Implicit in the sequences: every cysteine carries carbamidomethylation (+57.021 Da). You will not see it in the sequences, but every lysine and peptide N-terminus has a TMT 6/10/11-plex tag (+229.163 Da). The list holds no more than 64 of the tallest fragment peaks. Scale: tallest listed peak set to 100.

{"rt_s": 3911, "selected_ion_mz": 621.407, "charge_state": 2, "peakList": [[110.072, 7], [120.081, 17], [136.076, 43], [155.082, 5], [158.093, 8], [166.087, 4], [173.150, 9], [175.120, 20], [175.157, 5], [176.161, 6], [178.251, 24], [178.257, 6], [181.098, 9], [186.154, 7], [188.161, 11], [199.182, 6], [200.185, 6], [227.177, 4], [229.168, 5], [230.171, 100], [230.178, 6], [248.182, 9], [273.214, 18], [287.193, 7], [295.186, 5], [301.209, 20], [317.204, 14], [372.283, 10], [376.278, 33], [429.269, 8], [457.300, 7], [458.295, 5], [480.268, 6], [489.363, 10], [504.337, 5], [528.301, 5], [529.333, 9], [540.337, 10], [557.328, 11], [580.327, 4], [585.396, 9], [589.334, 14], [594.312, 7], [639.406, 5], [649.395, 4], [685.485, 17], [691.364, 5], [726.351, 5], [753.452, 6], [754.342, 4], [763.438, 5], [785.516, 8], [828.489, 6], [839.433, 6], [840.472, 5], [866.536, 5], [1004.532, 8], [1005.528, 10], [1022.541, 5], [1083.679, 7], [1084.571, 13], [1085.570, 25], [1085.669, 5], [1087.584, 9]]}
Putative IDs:
* AQQPVLK (prob. 95%)
Formula: C51[13C]8H102N12[15N]2O14
Backbone bonds with an ion: 5 of 6
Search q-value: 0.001
Source protein: O-antigen ligase-related domain-containing protein (Dhaf_4494, B8FWJ7)
Position in protein: 75-81
Taxon: Desulfitobacterium hafniense
Precursor neutral mass: 1240.799 Da
Ions assigned:
cleaved tag: 230.17
y1: 376.28
b1: 301.21
a1: 273.21
y4: 685.49
b3: 557.33
y2: 489.36
a3: 529.33
b2: 429.27
b5: 753.45
b6: 866.54

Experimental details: The specimen is from Desulfitobacterium hafniense DCB-2. Sample conditions: strain: DCB-2; material: cells; extract: OFF-Gel peptide fraction; fraction: 12. Proteins were cut into peptides with trypsin. Fragmentation: HCD; instrument: Orbitrap Fusion Lumos.